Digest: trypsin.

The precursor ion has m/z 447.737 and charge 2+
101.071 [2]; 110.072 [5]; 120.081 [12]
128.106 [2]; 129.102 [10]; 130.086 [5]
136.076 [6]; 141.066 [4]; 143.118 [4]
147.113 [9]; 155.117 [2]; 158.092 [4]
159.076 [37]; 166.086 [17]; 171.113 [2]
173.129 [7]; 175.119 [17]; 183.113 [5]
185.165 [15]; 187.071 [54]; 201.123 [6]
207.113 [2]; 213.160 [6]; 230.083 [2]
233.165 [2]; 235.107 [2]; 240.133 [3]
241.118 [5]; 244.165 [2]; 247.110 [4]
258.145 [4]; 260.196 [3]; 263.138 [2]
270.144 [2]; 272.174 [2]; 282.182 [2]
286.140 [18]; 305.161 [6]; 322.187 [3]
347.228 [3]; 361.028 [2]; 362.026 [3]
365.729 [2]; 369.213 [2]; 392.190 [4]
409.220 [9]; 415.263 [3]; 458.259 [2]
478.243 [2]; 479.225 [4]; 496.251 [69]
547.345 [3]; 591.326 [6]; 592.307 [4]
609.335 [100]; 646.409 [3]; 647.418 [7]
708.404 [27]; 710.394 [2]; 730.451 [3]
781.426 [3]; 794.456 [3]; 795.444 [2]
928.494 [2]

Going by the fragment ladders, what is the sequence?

Taking the precursor at m/z 447.737 with its charge of 2+, we get a neutral mass of 893.459 Da.

y ladder from the C-terminus, baseline water + proton = 19.018:
y1 175.119: +156.101 = R
y2 322.187: +147.068 = F
y3 409.220: +87.033 = S
y4 496.251: +87.031 = S
y5 609.335: +113.084 = L/I
y6 708.404: +99.069 = V
End of the y ladder to MH+: 186.06 = maybe W, or A + D, or E + G; order not shown

b series, N-terminal end first, starting from the mass of a proton (1.007):
b? 187.071: +186.064 = maybe W, or A + D, or E + G; order not shown
b? 286.140: +99.069 = V

These steps get as far as [186.064 Da]VLSSFR, leaving the gaps open. L = Leu or Ile.

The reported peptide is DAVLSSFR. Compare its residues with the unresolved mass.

DA accounts for the 186.064 gap (calc. 186.064).
Calculated mass 893.461 Da; observed 893.459 Da.

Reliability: 99%
Peaks accounted for: [(120.08, "immonium F"), (143.12, "int(AV-28)"), (158.09, "y1-17"), (159.08, "a2"), (171.11, "int(AV)"), (173.13, "int(LS-28)"), (175.12, "y1"), (183.11, "int(LS-18)"), (185.17, "int(VL-28)"), (187.07, "b2"), (201.12, "int(LS)"), (207.11, "int(SF-28)"), (213.16, "int(VL)"), (235.11, "int(SF)"), (258.15, "a3"), (286.14, "b3"), (305.16, "y2-17"), (322.19, "y2"), (392.19, "y3-17"), (409.22, "y3"), (478.24, "y4-18"), (479.23, "y4-17"), (496.25, "y4"), (591.33, "y5-18"), (592.31, "y5-17"), (609.34, "y5"), (708.40, "y6")]